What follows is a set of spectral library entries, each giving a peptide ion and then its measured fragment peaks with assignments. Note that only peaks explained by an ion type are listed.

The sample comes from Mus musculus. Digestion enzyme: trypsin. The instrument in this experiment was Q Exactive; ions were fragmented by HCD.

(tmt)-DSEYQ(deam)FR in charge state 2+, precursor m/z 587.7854
230.170 ... 999 "cleaved tag"
322.187 ... 631 "y2"
175.119 ... 624 "y1"
561.272 ... 461 "b3"
120.081 ... 393 "immonium F"
345.197 ... 307 "b1"
158.092 ... 265 "y1-NH3"
136.076 ... 264 "immonium Y"
853.376 ... 256 "b5"
724.334 ... 228 "b4"
830.369 ... 193 "y6"
533.278 ... 162 "a3"
305.161 ... 141 "y2-NH3"
432.230 ... 130 "b2"
614.293 ... 114 "y4"
102.055 ... 102 "immonium E"
112.087 ... 102 "immonium R-NH3"
825.384 ... 94 "a5"
696.340 ... 91 "a4"
157.109 ... 27 "y1-H2O"
404.235 ... 23 "a2"
380.143 ... 21 "int SEY"
Probability correct: 99%

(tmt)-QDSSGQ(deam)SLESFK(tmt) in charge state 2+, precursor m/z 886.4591
230.170 ... 999 "cleaved tag"
473.256 ... 630 "b2"
376.276 ... 410 "y1"
610.377 ... 310 "y3"
358.229 ... 253 "b1"
833.385 ... 182 "b6"
330.234 ... 170 "a1"
523.345 ... 158 "y2"
939.536 ... 131 "y6"
920.413 ... 117 "b7"
560.287 ... 107 "b3"
739.419 ... 104 "y4"
1300.670 ... 90 "y10 isotope"
877.459 ... 83 "prec-H2O++"
805.387 ... 70 "a6"
1299.665 ... 67 "y10"
1162.538 ... 58 "b9"
704.341 ... 57 "b5"
647.320 ... 56 "b4"
1125.599 ... 51 "y8"
619.325 ... 49 "a4"
852.503 ... 47 "y5"
902.410 ... 42 "b7-H2O"
721.408 ... 38 "y4-H2O"
120.081 ... 36 "immonium F"
1250.576 ... 35 "b10 isotope"
1249.576 ... 33 "b10"
201.123 ... 32 "int SL"
1033.503 ... 32 "b8"
1015.491 ... 20 "b8-H2O"
102.055 ... 20 "immonium E"
1212.636 ... 18 "y9"
1396.645 ... 18 "b11"
1005.507 ... 15 "a8"
532.293 ... 15 "a3"
1231.570 ... 14 "b10-H2O"
359.251 ... 14 "y1-NH3"
456.228 ... 13 "b2-NH3"
815.375 ... 12 "b6-H2O"
1281.653 ... 12 "y10-H2O"
892.423 ... 12 "a7"
1368.658 ... 10 "a11"
Probability correct: 99%